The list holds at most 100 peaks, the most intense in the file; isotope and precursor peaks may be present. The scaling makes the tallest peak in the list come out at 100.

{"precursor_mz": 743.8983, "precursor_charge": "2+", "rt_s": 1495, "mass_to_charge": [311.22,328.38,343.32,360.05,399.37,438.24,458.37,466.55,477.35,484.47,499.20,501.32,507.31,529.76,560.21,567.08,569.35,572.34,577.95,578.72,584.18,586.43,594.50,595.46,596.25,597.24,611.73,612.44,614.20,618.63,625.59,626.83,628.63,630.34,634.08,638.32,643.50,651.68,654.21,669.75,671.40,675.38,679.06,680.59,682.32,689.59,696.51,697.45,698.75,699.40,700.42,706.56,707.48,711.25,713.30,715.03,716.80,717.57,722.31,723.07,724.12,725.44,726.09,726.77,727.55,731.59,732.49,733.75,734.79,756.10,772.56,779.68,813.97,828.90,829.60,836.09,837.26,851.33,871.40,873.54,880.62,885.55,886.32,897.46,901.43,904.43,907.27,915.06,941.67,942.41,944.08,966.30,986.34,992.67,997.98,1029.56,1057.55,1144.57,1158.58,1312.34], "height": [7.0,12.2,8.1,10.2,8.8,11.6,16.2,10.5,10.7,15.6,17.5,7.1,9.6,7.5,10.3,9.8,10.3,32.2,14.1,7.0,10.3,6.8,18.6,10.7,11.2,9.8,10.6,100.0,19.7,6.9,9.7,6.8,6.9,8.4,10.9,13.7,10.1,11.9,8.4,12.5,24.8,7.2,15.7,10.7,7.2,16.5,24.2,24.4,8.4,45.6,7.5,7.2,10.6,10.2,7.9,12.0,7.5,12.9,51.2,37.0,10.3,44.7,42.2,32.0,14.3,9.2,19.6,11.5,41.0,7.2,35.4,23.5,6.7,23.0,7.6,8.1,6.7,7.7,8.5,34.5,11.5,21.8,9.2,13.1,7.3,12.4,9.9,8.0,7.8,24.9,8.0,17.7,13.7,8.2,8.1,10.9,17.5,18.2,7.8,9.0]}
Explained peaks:
* 343.32 = y3
* 458.37 = y4
* 572.34 = y5
* 671.40 = y6
* 772.56 = y7
* 873.54 = y8
* 1057.55 = y10
* 1158.58 = y11
* 501.32 = b5
* 614.20 = b6
* 1029.56 = b10
* 1144.57 = b11
* 311.22 = b3-H2O
* 596.25 = b6-H2O
* 697.45 = b7-H2O
* 897.46 = b9-H2O
* 586.43 = a6
* 734.79 = parent-H2O++
Peptide candidates:
* TNLTALTTVNDPAR (almost certain)
PTMs: none | Molecular formula: C62H107N19O23 | Monoisotopic mass: 1485.7787 Da | Precursor mass error: +2.2 ppm | Matched intensity: 22% | Bonds covered: 9 of 13 | Source protein: 3-oxoacyl-[acyl-carrier-protein] synthase 2 (fabF, A0ABY6H959) | Species: Acetobacterium wieringae | Measured neutral mass: 1485.782 Da | Termini: one end was not made by the enzyme | Order not shown by the fragments: T1-L3, P12-R14

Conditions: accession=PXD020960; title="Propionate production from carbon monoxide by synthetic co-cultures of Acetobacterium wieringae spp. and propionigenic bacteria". Species in the dataset: Acetobacterium wieringae and Anaerotignum neopropionicum DSM 3847. Experimental condition: strain: Acetobacterium wieringae strain JM + Anaerotignum neopropionicum DSM 3847; material: cell pellet; treatment: carbon monoxide with 20 mM acetate; medium: basal medium with 1 mM formate, 0.1 g/L yeast extract, 20 mM acetate, CO/N2/CO2 (50:30:20) headspace; time: day 4; extract: SDS lysate, in-gel trypsin digest; fraction: gel slice 2. Enzymatic digestion was performed using trypsin. Spectra were recorded on LTQ Orbitrap using CID fragmentation. MS2 resolution: low (0.5 m/z tolerance).